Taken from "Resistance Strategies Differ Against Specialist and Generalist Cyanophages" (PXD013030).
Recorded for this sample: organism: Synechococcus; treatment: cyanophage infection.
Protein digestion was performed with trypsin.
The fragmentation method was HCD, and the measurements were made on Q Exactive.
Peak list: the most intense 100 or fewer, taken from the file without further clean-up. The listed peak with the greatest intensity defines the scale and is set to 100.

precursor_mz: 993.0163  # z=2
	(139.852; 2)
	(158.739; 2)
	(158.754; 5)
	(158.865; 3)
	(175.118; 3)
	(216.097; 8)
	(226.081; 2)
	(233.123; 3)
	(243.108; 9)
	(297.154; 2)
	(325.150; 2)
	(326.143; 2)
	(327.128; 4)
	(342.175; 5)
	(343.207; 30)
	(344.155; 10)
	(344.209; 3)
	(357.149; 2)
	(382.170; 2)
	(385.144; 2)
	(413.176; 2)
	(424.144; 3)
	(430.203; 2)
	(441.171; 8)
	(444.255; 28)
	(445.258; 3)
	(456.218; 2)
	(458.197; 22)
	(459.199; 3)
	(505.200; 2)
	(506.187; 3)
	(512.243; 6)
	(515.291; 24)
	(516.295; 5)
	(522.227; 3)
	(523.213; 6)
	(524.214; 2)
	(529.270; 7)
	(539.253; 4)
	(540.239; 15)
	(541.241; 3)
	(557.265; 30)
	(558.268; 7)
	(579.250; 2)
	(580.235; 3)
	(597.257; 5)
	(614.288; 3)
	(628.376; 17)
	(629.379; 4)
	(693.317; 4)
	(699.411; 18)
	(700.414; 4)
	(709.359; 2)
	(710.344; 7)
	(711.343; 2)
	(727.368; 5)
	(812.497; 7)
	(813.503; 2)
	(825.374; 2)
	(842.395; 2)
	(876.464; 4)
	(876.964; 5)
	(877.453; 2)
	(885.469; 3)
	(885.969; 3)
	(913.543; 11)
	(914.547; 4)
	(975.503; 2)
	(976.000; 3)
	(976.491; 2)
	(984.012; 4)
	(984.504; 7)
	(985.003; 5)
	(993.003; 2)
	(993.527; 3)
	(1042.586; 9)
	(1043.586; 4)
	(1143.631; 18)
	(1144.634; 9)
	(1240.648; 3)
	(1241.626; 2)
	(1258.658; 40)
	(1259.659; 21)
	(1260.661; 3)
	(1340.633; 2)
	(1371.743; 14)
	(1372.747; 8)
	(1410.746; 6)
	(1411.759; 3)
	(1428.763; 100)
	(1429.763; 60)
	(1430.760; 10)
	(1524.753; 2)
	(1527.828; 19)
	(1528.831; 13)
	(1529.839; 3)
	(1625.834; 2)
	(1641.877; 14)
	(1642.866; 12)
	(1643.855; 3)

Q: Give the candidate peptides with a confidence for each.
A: TNQNVGLDTETLALATPAR
Assignment confidence: very high
Next best: none

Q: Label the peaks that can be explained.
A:
y1 175.12
b2 216.10
int(NQ) 243.11
b3-H2O 326.14
b3-NH3 327.13
int(QNV) 342.18
y3 343.21
b3 344.16
y3 isotope 344.21
int(NQN) 357.15
a4 430.20
b4-NH3 441.17
y4 444.26
y4 isotope 445.26
int(NQNV) 456.22
b4 458.20
b4 isotope 459.20
y5 515.29
y5 isotope 516.30
a5 529.27
b5-H2O 539.25
b5-NH3 540.24
b5-NH3 isotope 541.24
b5 557.27
b5 isotope 558.27
b6-NH3 597.26
b6 614.29
y6 628.38
y6 isotope 629.38
y7 699.41
y7 isotope 700.41
b7-H2O 709.36
b7-NH3 710.34
b7-NH3 isotope 711.34
b7 727.37
y8 812.50
y8 isotope 813.50
b8-NH3 825.37
b8 842.40
y17-H2O^2+ 876.46
y17-H2O^2+ isotope 876.96
y17^2+ 885.47
y17^2+ isotope 885.97
y9 913.54
y9 isotope 914.55
prec-H2O^2+ 984.01
prec-NH3^2+ 984.50
prec-NH3^2+ isotope 985.00
y10 1042.59
y10 isotope 1043.59
y11 1143.63
y11 isotope 1144.63
y12-H2O 1240.65
y12-NH3 1241.63
y12 1258.66
y12 isotope 1259.66
y12 2nd isotope 1260.66
b13-NH3 1340.63
y13 1371.74
y13 isotope 1372.75
y14-H2O 1410.75
y14-H2O isotope 1411.76
y14 1428.76
y14 isotope 1429.76
y14 2nd isotope 1430.76
b15-NH3 1524.75
y15 1527.83
y15 isotope 1528.83
y15 2nd isotope 1529.84
y16 1641.88

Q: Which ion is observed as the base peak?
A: The annotation at m/z 1428.763 is y14, which stands for the last 14 residues (GLDTETLALATPAR), charge 1+.

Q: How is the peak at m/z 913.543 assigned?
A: The ion y9 accounts for m/z 913.543: the last 9 residues (TLALATPAR), charge 1+.